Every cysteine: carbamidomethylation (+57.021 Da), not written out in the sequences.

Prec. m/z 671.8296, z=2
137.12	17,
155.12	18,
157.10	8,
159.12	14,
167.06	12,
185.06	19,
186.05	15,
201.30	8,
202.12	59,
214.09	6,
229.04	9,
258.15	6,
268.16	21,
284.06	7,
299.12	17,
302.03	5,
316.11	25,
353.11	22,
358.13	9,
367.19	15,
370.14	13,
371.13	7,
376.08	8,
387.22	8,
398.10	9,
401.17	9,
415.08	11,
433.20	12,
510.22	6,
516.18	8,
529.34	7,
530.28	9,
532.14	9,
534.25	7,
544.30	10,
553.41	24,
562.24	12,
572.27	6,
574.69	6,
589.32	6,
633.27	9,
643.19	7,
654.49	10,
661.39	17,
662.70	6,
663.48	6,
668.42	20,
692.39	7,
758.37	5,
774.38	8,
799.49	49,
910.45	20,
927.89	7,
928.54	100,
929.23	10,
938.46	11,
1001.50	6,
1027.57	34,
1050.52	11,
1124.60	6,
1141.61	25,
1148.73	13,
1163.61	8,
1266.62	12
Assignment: SNNVEMDWVLK(+8.01)
ID confidence: confident
Next best: -
Mods: a heavy SILAC label on K11 | Formula: C52[13C]6H91N13[15N]2O19S | Share of listed intensity explained: 57% | Bonds covered: 9 of 10 | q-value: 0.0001 | Source protein: Heterogeneous nuclear ribonucleoprotein H (HNRNPH1, P31943) | Taxon: Homo sapiens
Ion assignments: 155.12: y1, 268.16: y2, 367.19: y3, 553.41: y4, 668.42: y5, 799.49: y6, 928.54: y7, 1027.57: y8, 1141.61: y9, 202.12: b2, 316.11: b3, 415.08: b4, 544.30: b5, 137.12: y1-H2O, 910.45: y7-H2O, 1124.60: y9-NH3, 185.06: b2-NH3, 299.12: b3-NH3, 398.10: b4-NH3, 387.22: a4, 159.12: immonium W

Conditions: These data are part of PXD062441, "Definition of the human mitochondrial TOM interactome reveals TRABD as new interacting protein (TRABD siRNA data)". Sample source (organism): Homo sapiens. The study maps the human mitochondrial TOM complex interactome and identifies TRABD as a new interactor. In this dataset, HEK293 cells were treated with TRABD siRNA or non-targeting siRNA, SILAC labelled, and lysates were mixed to measure the effect of TRABD knockdown on the cellular proteome, in four biological replicates with a label switch. Sample conditions: strain: HEK293 Flp-In T-REx; material: whole cell lysate; medium: SILAC DMEM high glucose with 10% dialyzed FBS; time: 72 h after siRNA transfection; silac mix: TRABD siRNA versus non-targeting siRNA. The digesting enzyme was trypsin. Fragmentation by HCD; spectra measured on Orbitrap Ascend. MS2 resolution: low (0.5 m/z tolerance).